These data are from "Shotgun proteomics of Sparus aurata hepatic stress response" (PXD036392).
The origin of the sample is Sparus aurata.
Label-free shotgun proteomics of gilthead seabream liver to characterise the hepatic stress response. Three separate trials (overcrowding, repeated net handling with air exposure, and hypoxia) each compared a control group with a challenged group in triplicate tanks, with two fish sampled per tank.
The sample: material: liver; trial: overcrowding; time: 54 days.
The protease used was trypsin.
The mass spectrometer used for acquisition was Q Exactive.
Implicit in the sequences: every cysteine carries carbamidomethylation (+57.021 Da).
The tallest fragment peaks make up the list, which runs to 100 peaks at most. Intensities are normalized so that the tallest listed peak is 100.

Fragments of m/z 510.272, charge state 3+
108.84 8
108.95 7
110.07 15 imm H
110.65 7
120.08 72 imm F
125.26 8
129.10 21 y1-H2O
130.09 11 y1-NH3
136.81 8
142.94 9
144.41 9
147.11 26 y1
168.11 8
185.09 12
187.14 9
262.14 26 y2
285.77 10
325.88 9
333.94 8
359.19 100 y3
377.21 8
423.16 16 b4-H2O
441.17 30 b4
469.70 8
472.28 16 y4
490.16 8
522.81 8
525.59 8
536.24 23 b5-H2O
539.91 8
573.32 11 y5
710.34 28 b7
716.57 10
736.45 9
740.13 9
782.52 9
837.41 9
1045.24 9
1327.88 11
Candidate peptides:
1) DSHTIVGVFTIPDK (confidence 99%)
PTMs: none
Monoisotopic mass: 1527.7933 Da
Matched intensity: 64%
Backbone bonds with an ion: 7 of 13
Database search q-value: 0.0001
Taxon: Sparus aurata
Observed mass: 1527.794 Da
Stretches of unproven order: D1-T4, I5-G7, V8-F9